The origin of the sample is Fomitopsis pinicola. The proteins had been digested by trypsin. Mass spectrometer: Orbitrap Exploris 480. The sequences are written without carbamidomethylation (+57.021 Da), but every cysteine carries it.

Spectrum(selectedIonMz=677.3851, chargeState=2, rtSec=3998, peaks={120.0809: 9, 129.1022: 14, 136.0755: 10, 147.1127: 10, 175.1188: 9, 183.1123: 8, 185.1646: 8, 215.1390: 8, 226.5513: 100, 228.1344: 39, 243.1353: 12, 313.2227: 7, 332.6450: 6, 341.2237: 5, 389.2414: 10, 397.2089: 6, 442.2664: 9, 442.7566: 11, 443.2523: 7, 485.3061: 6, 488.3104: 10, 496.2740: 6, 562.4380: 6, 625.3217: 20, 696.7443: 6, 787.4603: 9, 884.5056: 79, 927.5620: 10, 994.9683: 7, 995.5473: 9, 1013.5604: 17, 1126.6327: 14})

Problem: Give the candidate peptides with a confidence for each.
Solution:
* AGVLEPEGIVEIK (confidence 99%)

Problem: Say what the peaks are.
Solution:
| m/z | ion |
|---|---|
| 147.1127 | y1 +K |
| 389.2414 | y3 +EI |
| 488.3104 | y4 +V |
| 787.4603 | y7 +EGI |
| 884.5056 | y8 +P |
| 442.7566 | y8++ |
| 1013.5604 | y9 +E |
| 1126.6327 | y10 +L |
| 228.1344 | b3 +AGV |
| 341.2237 | b4 +L |
| 129.1022 | y1-H2O |
| 995.5473 | y9-H2O |
| 313.2227 | a4 |
| 215.1390 | int LE-CO |
| 243.1353 | int LE |
| 397.2089 | int PEGI |
| 625.3217 | int PEGIVE |

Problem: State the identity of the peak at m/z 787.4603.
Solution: mz=787.4603; ion=y7; description=the last 7 residues (EGIVEIK), charge 1+

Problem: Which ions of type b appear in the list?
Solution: b3 and b4.

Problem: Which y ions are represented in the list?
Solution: y1, y3, y4, y7, y8, y9 and y10.